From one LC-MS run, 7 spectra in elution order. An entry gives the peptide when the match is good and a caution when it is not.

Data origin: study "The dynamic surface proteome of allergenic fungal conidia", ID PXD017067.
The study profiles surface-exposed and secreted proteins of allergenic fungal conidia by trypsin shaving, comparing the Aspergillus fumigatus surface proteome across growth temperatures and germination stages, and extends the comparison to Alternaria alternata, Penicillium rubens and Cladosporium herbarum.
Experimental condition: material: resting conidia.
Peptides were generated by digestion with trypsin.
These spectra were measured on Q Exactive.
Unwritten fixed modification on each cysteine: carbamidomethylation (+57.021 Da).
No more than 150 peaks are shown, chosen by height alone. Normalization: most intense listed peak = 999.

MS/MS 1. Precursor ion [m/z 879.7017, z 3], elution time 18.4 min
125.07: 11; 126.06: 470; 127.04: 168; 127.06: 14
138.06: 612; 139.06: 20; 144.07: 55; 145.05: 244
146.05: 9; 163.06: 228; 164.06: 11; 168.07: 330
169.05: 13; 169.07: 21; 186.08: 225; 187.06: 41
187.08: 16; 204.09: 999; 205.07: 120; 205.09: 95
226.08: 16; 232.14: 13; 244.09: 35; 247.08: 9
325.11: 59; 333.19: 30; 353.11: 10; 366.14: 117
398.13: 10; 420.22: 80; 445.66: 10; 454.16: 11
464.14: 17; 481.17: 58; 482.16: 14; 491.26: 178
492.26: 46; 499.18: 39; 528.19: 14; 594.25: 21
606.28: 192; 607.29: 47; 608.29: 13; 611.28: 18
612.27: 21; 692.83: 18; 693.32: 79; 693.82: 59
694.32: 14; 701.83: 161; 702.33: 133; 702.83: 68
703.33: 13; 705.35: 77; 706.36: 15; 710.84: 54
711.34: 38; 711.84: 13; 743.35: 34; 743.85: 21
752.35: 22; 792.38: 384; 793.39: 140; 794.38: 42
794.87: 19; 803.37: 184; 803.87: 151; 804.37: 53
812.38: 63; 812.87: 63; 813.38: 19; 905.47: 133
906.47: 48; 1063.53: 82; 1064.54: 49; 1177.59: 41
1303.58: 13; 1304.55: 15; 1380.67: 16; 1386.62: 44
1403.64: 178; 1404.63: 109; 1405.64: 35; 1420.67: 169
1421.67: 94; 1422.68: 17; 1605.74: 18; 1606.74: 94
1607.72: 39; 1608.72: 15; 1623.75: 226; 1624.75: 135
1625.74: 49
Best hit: QDN[Glycan:HexNAc2Hex5]GTISVDASTGR
Confidence: strong, 90%
Lower-ranked matches: -
Identified fragments:
204.09,oxonium HexNAc
138.06,oxonium HexNAc fragment
792.38,y(8)
168.07,oxonium HexNAc-2H2O
1623.75,Y1
186.08,oxonium HexNAc-H2O
606.28,y(6)
491.26,y(5)
1420.67,Y0
793.39,y(8) 13C
1624.75,Y1 13C
905.47,y(9)
366.14,oxonium HexHexNAc
205.09,oxonium HexNAc 13C
1421.67,Y0 13C
1063.53,y(11)
420.22,y(4)
705.35,y(7)
812.38,Y1 2+
812.87,Y1 2+ 13C
144.07,oxonium HexNAc fragment
710.84,Y0 2+
1625.74,Y1 13C2
1064.54,y(11) 13C
906.47,y(9) 13C
607.29,y(6) 13C
492.26,y(5) 13C
1177.59,y(12)
499.18,b(5)-NH3
711.34,Y0 2+ 13C
244.09,b(2)
333.19,y(3)
169.07,oxonium HexNAc-2H2O 13C
612.27,b(6)-NH3
139.06,oxonium HexNAc fragment 13C
813.38,Y1 2+ 13C2
611.28,b(6)-H2O
1422.68,Y0 13C2
226.08,b(2)-H2O
187.08,oxonium HexNAc-H2O 13C
706.36,y(7) 13C
528.19,oxonium Hex2HexNAc
711.84,Y0 2+ 13C2
232.14,y(2)
608.29,y(6) 13C2
398.13,b(4)-NH3

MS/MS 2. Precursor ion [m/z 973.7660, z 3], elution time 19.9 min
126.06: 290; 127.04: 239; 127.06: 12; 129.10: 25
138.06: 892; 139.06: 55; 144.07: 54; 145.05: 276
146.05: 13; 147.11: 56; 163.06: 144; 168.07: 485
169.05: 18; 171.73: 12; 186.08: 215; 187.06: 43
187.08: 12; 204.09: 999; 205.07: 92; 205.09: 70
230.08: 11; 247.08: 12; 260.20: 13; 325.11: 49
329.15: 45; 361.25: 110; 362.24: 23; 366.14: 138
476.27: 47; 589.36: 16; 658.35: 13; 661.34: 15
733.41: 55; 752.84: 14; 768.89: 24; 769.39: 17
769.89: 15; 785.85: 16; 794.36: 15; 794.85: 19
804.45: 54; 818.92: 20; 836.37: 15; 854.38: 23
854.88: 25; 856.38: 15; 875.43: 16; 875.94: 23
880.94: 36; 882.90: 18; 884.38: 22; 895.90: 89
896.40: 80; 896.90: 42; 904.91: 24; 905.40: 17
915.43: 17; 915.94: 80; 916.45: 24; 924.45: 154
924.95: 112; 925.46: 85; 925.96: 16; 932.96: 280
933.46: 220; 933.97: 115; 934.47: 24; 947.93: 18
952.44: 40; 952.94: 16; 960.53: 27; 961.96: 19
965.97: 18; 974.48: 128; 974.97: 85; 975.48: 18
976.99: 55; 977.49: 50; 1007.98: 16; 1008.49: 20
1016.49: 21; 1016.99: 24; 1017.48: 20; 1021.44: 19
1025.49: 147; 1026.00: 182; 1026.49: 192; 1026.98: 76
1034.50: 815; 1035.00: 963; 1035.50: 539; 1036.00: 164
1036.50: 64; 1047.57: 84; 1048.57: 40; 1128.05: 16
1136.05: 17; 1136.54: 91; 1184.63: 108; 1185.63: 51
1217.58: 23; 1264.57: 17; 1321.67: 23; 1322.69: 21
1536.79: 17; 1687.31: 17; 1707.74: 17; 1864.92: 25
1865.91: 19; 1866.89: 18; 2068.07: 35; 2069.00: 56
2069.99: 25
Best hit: DN[Glycan:HexNAc2Hex4]VTNHHSGVAGSLDTIK
Confidence: strong, 90%
Lower-ranked matches: -
Identified fragments:
204.09,oxonium HexNAc
1035.00,Y1 2+ 13C
138.06,oxonium HexNAc fragment
1034.50,Y1 2+
1035.50,Y1 2+ 13C2
168.07,oxonium HexNAc-2H2O
932.96,Y0 2+
933.46,Y0 2+ 13C
186.08,oxonium HexNAc-H2O
1036.00,Y1 2+ 13C3
366.14,oxonium HexHexNAc
933.97,Y0 2+ 13C2
361.25,y(3)
1184.63,y(12)
1047.57,y(11)
205.09,oxonium HexNAc 13C
147.11,y(1)
139.06,oxonium HexNAc fragment 13C
733.41,y(7)
144.07,oxonium HexNAc fragment
804.45,y(8)
1185.63,y(12) 13C
476.27,y(4)
329.15,b(3)
1048.57,y(11) 13C
960.53,y(10)
1864.92,Y0
129.10,y(1)-H2O
768.89,y(15) 2+
934.47,Y0 2+ 13C3
1321.67,y(13)
1865.91,Y0 13C
794.85,b(16)-NH3 2+
1136.05,Y2 2+
769.39,y(15) 2+ 13C
1536.79,y(15)
589.36,y(5)
794.36,b(16)-H2O 2+
769.89,y(15) 2+ 13C2
661.34,y(13) 2+
752.84,b(15) 2+
260.20,y(2)
187.08,oxonium HexNAc-H2O 13C
230.08,b(2)

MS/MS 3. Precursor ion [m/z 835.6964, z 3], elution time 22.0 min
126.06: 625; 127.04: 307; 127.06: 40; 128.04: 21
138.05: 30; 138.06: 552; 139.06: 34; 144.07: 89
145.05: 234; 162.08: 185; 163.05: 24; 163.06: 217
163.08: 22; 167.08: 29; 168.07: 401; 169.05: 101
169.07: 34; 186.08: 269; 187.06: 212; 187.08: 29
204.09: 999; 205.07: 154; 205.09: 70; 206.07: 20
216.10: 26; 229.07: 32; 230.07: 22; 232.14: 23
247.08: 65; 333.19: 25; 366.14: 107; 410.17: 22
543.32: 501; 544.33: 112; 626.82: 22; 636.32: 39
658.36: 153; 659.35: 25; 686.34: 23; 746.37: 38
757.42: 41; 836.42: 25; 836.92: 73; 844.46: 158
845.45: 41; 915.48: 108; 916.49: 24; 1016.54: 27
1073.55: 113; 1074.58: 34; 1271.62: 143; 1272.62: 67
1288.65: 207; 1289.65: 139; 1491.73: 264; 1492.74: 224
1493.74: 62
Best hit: TN[Glycan:HexNAc2Hex5]GTASVDPLTGR
Confidence: strong, 90%
Lower-ranked matches: -
Identified fragments:
204.09,oxonium HexNAc
138.06,oxonium HexNAc fragment
543.32,y(5)
168.07,oxonium HexNAc-2H2O
186.08,oxonium HexNAc-H2O
1491.73,Y1
1492.74,Y1 13C
1288.65,Y0
844.46,y(8)
658.36,y(6)
1289.65,Y0 13C
1073.55,y(11)
544.33,y(5) 13C
915.48,y(9)
366.14,oxonium HexHexNAc
144.07,oxonium HexNAc fragment
205.09,oxonium HexNAc 13C
1493.74,Y1 13C2
757.42,y(7)
746.37,Y1 2+
169.07,oxonium HexNAc-2H2O 13C
139.06,oxonium HexNAc fragment 13C
1016.54,y(10)
216.10,b(2)
333.19,y(3)
916.49,y(9) 13C
232.14,y(2)

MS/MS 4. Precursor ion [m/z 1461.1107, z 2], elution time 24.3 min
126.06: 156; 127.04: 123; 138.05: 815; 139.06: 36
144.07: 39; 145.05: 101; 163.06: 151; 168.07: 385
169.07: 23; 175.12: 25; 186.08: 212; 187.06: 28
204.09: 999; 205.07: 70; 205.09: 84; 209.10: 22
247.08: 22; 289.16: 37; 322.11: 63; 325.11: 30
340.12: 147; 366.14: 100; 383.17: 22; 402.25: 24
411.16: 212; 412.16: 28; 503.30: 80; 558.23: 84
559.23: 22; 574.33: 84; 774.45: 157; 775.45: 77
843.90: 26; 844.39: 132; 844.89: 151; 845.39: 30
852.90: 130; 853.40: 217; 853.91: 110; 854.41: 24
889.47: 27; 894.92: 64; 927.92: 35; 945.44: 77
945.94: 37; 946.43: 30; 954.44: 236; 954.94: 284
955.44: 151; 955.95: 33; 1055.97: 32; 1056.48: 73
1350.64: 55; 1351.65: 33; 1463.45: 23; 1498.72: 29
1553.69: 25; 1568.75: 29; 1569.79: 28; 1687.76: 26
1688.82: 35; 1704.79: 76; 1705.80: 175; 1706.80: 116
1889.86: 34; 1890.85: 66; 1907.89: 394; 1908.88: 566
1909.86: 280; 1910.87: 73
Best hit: SDHAFSGN[Glycan:HexNAc2Hex5]DSLATLNR
Confidence: strong, 90%
Lower-ranked matches: -
Identified fragments:
204.09,oxonium HexNAc
138.05,oxonium HexNAc fragment
1908.88,Y1 13C
1907.89,Y1
168.07,oxonium HexNAc-2H2O
954.94,Y1 2+ 13C
954.44,Y1 2+
853.40,Y0 2+ 13C
186.08,oxonium HexNAc-H2O
411.16,b(4)
774.45,y(7)
955.44,Y1 2+ 13C2
340.12,b(3)
852.90,Y0 2+
366.14,oxonium HexHexNAc
558.23,b(5)
574.33,y(5)
205.09,oxonium HexNAc 13C
503.30,y(4)
775.45,y(7) 13C
1704.79,Y0
1056.48,Y2 2+ 13C
322.11,b(3)-H2O
144.07,oxonium HexNAc fragment
289.16,y(2)
139.06,oxonium HexNAc fragment 13C
955.95,Y1 2+ 13C3
1055.97,Y2 2+
412.16,b(4) 13C
889.47,y(8)
175.12,y(1)
402.25,y(3)
169.07,oxonium HexNAc-2H2O 13C
559.23,b(5) 13C
383.17,a(4)
209.10,int HA

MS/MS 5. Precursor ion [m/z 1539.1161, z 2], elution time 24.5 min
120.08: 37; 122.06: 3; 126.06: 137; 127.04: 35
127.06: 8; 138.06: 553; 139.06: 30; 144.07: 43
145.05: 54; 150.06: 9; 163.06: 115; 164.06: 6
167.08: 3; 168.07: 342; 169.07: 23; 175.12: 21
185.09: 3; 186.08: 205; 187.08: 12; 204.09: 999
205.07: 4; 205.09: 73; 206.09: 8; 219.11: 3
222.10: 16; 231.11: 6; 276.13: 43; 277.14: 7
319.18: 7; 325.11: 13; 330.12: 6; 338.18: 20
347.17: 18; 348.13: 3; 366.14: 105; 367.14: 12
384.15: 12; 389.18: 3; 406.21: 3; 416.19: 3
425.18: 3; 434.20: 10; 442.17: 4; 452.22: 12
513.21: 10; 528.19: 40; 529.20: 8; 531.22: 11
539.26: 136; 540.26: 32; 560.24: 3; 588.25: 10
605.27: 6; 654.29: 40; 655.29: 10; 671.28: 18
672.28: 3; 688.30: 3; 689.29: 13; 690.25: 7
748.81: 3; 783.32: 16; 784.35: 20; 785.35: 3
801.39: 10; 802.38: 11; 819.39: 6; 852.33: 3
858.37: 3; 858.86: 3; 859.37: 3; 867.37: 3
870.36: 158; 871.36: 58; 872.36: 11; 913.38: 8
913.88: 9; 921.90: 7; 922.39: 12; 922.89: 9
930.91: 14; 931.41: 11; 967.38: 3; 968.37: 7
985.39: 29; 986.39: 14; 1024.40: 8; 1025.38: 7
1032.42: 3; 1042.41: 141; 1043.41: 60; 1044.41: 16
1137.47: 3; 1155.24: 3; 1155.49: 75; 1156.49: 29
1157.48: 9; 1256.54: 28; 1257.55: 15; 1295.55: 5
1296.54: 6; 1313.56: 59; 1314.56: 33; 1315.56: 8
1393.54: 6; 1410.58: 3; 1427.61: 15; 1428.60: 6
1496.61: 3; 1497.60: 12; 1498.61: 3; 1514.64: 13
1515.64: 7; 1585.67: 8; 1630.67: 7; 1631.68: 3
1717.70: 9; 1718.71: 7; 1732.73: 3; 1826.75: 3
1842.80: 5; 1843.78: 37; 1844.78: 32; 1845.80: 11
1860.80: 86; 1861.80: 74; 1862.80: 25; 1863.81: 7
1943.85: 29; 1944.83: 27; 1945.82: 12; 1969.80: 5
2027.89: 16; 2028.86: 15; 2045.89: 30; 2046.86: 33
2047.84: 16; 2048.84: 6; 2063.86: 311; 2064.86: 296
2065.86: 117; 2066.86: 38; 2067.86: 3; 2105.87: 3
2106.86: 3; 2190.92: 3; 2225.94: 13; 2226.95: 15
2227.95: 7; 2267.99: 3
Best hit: unknown

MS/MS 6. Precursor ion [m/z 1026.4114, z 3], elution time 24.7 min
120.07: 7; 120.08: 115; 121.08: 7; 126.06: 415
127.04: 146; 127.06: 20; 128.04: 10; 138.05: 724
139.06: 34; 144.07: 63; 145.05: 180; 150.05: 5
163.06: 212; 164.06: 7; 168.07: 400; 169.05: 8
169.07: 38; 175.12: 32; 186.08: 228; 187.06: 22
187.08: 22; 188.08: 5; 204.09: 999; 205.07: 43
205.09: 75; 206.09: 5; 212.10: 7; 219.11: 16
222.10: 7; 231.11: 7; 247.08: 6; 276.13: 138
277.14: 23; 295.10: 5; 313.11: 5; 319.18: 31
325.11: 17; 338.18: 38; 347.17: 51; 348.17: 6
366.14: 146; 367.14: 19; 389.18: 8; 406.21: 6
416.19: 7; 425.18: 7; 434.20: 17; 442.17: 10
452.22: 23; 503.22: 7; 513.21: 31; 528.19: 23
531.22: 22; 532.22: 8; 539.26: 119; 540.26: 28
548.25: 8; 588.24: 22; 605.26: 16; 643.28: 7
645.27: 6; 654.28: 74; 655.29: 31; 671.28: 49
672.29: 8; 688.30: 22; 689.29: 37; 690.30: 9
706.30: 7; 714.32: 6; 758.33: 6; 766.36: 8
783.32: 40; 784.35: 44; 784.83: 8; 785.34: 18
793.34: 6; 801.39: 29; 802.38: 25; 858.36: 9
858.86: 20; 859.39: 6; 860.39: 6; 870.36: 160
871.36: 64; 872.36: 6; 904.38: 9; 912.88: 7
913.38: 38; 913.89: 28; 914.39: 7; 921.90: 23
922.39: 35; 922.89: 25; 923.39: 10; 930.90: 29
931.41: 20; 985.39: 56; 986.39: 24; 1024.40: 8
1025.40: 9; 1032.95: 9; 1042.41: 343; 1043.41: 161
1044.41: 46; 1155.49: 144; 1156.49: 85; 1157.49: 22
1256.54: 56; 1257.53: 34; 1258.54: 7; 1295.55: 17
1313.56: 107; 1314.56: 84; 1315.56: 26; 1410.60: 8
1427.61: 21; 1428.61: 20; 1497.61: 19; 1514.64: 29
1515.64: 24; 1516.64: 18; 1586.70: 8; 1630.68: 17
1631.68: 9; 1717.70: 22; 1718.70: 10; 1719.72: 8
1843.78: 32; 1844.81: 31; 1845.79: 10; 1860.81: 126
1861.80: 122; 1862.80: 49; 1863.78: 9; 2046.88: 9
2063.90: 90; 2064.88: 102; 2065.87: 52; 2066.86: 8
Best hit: not identified

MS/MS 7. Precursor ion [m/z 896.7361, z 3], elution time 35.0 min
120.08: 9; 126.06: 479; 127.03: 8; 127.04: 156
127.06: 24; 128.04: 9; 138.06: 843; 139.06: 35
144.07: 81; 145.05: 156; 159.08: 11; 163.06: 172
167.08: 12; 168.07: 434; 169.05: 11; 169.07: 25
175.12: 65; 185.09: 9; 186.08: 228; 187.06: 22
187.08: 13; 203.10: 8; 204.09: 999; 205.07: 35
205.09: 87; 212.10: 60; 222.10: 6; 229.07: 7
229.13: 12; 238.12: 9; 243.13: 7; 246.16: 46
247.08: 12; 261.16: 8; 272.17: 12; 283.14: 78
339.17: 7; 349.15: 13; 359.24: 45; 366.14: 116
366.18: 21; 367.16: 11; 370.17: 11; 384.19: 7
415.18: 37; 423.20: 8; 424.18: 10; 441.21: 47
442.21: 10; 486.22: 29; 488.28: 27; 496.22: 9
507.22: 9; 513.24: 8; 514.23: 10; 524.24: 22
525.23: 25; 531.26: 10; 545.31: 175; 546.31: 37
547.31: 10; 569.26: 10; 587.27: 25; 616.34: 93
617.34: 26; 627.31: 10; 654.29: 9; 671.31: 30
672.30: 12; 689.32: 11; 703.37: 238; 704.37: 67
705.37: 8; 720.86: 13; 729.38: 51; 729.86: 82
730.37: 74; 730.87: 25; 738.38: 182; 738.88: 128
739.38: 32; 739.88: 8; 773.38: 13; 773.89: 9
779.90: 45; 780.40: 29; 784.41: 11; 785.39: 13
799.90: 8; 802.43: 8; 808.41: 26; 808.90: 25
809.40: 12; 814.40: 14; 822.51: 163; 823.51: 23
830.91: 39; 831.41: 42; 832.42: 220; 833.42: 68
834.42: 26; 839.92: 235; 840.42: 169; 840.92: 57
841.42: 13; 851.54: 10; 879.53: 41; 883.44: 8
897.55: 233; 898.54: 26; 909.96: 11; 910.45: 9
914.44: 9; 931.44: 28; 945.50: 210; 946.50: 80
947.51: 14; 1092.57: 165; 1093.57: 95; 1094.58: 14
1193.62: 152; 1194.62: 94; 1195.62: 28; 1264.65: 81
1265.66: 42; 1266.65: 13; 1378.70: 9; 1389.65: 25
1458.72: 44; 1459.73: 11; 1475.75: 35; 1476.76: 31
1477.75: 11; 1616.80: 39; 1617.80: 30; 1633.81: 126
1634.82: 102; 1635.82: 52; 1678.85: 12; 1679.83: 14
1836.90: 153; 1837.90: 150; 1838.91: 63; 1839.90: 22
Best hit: ASPN[Glycan:HexNAc2Hex4]ATFLESAGEIAR
Confidence: strong, 90%
Lower-ranked matches: -
Identified fragments:
204.09,oxonium HexNAc
138.06,oxonium HexNAc fragment
168.07,oxonium HexNAc-2H2O
703.37,y(7)
186.08,oxonium HexNAc-H2O
832.42,y(8)
945.50,y(9)
738.38,y(14) 2+
545.31,y(5)
1092.57,y(10)
1836.90,Y1
1193.62,y(11)
1837.90,Y1 13C
738.88,y(14) 2+ 13C
1633.81,Y0
366.14,oxonium HexHexNAc
1634.82,Y0 13C
1093.57,y(10) 13C
1194.62,y(11) 13C
616.34,y(6)
205.09,oxonium HexNAc 13C
729.86,y(14)-NH3 2+
1264.65,y(12)
144.07,oxonium HexNAc fragment
946.50,y(9) 13C
283.14,int PNA
730.37,y(14)-NH3 2+ 13C
833.42,y(8) 13C
704.37,y(7) 13C
175.12,y(1)
1838.91,Y1 13C2
212.10,int PN
1635.82,Y0 13C2
729.38,y(14)-H2O 2+
441.21,b(5)
246.16,y(2)
359.24,y(3)
1458.72,y(14)-NH3
1265.66,y(12) 13C
546.31,y(5) 13C
1475.75,y(14)
139.06,oxonium HexNAc fragment 13C
739.38,y(14) 2+ 13C2
1476.76,y(14) 13C
671.31,b(7)-H2O
931.44,b(9)
1195.62,y(11) 13C2
488.28,y(4)
834.42,y(8) 13C2
617.34,y(6) 13C
169.07,oxonium HexNAc-2H2O 13C
730.87,y(14)-NH3 2+ 13C2
525.23,b(6)-NH3
1839.90,Y1 13C3
524.24,b(6)-H2O
947.51,y(9) 13C2
1094.58,y(10) 13C2
814.40,y(8)-H2O
773.38,y(15)-NH3 2+
1266.65,y(12) 13C2
785.39,b(8)-NH3
187.08,oxonium HexNAc-H2O 13C
672.30,b(7)-NH3
167.08,int SP-H2O
229.13,y(2)-NH3
159.08,b(2)
1477.75,y(14) 13C2
689.32,b(7)
370.17,b(4)
1459.73,y(14)-NH3 13C
442.21,b(5) 13C
424.18,b(5)-NH3
531.26,int PNATF
547.31,y(5) 13C2
185.09,int SP
261.16,int FL
739.88,y(14) 2+ 13C3
705.37,y(7) 13C2
384.19,int PNAT
243.13,int LE